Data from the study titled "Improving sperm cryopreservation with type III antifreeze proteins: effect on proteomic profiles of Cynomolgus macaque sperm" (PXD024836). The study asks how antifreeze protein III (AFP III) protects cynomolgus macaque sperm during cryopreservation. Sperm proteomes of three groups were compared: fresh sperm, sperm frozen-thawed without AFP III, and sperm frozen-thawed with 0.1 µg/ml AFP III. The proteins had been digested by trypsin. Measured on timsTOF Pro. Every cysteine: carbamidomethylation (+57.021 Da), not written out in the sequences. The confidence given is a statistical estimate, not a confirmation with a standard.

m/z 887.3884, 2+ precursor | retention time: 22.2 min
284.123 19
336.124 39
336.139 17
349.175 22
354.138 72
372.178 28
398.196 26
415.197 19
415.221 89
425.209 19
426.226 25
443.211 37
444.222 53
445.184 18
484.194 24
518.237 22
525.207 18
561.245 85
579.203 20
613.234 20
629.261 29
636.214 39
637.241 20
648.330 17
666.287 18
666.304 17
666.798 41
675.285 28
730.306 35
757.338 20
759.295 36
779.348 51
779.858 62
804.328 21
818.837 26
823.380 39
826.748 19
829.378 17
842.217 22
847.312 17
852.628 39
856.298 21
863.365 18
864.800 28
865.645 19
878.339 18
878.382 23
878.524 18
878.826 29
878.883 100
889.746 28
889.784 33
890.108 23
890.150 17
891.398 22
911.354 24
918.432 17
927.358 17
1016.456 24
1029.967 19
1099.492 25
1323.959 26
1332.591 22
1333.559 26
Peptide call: ESHFQEVLENPDDSK
Reliability: confident
Chemical formula: C75H112N20O30
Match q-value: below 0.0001
Precursor neutral mass: 1772.762 Da
Order not fixed by the main ion series: E1-S2, F4-Q5, E6-L8, P11-K15
Fragment assignments:
284.123 19 ?
336.124 39 b3-H2O
336.139 17 ?
349.175 22 ?
354.138 72 b3
372.178 28 ?
398.196 26 ?
415.197 19 ?
415.221 89 ?
425.209 19 ?
426.226 25 ?
443.211 37 ?
444.222 53 ?
445.184 18 ?
484.194 24 ?
518.237 22 ?
525.207 18 ?
561.245 85 y5
579.203 20 ?
613.234 20 ?
629.261 29 b5
636.214 39 ?
637.241 20 ?
648.330 17 ?
666.287 18 ?
666.304 17 ?
666.798 41 ?
675.285 28 y6
730.306 35 ?
757.338 20 ?
759.295 36 ?
779.348 51 y13^2+
779.858 62 ?
804.328 21 y7
818.837 26 ?
823.380 39 ?
826.748 19 ?
829.378 17 ?
842.217 22 ?
847.312 17 ?
852.628 39 ?
856.298 21 ?
863.365 18 ?
864.800 28 ?
865.645 19 ?
878.339 18 ?
878.382 23 precursor-H2O^2+
878.524 18 ?
878.826 29 ?
878.883 100 precursor-NH3^2+
889.746 28 ?
889.784 33 ?
890.108 23 ?
890.150 17 ?
891.398 22 ?
911.354 24 ?
918.432 17 ?
927.358 17 ?
1016.456 24 ?
1029.967 19 ?
1099.492 25 b9
1323.959 26 ?
1332.591 22 ?
1333.559 26 ?